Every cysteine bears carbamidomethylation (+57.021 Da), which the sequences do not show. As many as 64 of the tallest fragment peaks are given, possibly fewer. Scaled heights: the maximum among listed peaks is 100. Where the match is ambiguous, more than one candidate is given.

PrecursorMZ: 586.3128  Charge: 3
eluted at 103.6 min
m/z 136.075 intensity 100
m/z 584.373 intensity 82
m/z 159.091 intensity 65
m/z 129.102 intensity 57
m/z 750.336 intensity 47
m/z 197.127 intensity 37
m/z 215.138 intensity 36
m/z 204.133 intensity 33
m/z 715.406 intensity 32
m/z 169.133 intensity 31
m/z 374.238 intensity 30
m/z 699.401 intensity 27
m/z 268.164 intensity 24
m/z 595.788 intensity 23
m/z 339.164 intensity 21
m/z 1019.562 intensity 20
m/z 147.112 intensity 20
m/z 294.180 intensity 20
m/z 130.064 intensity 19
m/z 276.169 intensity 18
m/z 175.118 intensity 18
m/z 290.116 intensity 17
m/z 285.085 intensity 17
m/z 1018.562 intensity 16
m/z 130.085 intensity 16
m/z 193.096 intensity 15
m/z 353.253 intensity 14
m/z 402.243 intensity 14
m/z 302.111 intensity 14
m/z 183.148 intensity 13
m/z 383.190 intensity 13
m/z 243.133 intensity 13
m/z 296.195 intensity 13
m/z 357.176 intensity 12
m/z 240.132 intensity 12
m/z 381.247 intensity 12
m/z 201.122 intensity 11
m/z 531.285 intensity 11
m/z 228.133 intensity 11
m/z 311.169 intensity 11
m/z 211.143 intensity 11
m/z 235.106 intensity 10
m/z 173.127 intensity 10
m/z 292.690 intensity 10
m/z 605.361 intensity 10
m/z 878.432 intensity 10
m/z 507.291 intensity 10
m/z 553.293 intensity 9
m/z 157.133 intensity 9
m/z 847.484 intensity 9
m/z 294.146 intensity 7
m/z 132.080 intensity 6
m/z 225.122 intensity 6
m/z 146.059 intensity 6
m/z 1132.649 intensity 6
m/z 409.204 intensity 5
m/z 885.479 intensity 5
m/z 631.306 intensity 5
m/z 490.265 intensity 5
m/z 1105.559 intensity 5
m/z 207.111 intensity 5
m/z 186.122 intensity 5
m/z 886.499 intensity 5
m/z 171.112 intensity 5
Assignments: 147.112 y1+, 204.133 y2+, 374.238 y4+, 584.373 y6+, 292.690 y6++, 699.401 y7+, 885.479 y8+, 1105.559 y10+, 243.133 b2+, 357.176 b3+, 553.293 b5+, 129.102 y1-H2O+, 130.085 y1-NH3+, 186.122 y2-H2O+, 225.122 b2-H2O+, 339.164 b3-H2O+, 215.138 a2+, 169.133 internal PV-CO, 171.112 internal LG, 183.148 internal PL-CO, 197.127 internal PV, 211.143 internal PL, 228.133 internal LN, 268.164 internal PLG, 296.195 internal PVV, 302.111 internal WD, 311.169 internal NPV, 381.247 internal PLGI, 383.190 internal DPLG, 136.075 immonium Y, 159.091 immonium W
Candidates, best first:
  ELNPVVGYWDPLGIGK	99%
Molecular formula: C83H125N19O23 | Matched intensity: 63% | Protein: Uncharacterized protein (PANT1444_LOCUS19390, A0A7S0I1M8) | Protein positions: 63-78 | Order not fixed by the main ion series: E1-L2, P4-V5, G7-Y8, P11-L12, G13-I14

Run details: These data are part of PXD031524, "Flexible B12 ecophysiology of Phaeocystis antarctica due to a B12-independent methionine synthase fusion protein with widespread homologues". The sample derives from Phaeocystis antarctica. Cleaved with trypsin. Recorded on Q Exactive.